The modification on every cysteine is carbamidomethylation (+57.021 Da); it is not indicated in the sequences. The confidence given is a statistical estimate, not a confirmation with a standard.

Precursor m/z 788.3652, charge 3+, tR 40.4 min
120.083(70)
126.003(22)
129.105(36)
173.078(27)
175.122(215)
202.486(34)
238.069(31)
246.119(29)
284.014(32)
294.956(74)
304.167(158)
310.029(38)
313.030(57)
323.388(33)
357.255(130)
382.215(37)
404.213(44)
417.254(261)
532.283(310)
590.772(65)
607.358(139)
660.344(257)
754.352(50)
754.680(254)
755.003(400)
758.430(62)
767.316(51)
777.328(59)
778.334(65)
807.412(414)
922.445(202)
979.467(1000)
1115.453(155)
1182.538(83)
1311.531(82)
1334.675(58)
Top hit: KMEGHDGIEKVCGDFQDIER
Confidence in the match: highly likely
Modified residues: only the fixed ones
Chemical formula: C98H155N29O35S2
Matched intensity: 58%
Species: Homo sapiens
Order not shown by the fragments: K1-C12
Assignments:
175.122 y1
304.167 y2
417.254 y3
532.283 y4
660.344 y5
807.412 y6
404.213 y6²⁺
922.445 y7
979.467 y8
120.083 imm(F)

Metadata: Sample organism: Homo sapiens. The peptides come from proteins digested with trypsin. MS/MS fragmentation: HCD.